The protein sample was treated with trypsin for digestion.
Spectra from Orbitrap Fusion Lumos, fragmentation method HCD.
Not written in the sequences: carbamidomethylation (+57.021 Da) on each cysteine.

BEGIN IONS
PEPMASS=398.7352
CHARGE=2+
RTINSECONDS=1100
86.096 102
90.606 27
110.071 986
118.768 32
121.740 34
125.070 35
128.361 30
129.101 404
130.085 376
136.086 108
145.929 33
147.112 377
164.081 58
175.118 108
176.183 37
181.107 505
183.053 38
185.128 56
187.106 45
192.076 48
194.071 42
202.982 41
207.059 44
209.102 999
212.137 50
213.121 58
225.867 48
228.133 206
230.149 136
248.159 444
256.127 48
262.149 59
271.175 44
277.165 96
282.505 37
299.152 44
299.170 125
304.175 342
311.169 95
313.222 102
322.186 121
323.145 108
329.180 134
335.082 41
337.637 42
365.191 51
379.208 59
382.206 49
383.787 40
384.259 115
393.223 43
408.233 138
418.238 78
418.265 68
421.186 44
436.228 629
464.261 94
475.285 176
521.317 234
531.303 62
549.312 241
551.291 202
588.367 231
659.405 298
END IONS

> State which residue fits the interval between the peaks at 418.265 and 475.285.
It works out to 57.020, which fits glycine (G) (residue mass 57.021).

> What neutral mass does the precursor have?
With 1.00728 as the proton mass, (m/z − 1.00728) × 2 = 795.456 Da.

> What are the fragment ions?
{"209.102": "b2", "110.071": "immonium H", "436.228": "b5", "181.107": "a2", "248.159": "y2", "129.101": "y1-H2O", "147.112": "y1", "130.085": "y1-NH3", "304.175": "b3-H2O", "659.405": "y7", "549.312": "b6", "521.317": "a6", "588.367": "y6", "228.133": "internal-LGG", "475.285": "y5", "408.233": "a5", "230.149": "y2-H2O", "329.180": "internal-GGLT", "299.170": "internal-ALGG", "322.186": "b3", "86.096": "immonium L/I", "418.265": "y4", "531.303": "b6-H2O", "379.208": "b4", "185.128": "internal-AL"}

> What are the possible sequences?
HALGGLTK - 99%

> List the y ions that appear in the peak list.
y1, y2, y4, y5, y6 and y7.

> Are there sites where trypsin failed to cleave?
The peptide contains none.

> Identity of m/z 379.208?
Peak m/z 379.208 -> b4: the first 4 residues (HALG), charge 1+.

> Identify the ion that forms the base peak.
Peak m/z 209.102 -> b2: the first 2 residues (HA), charge 1+.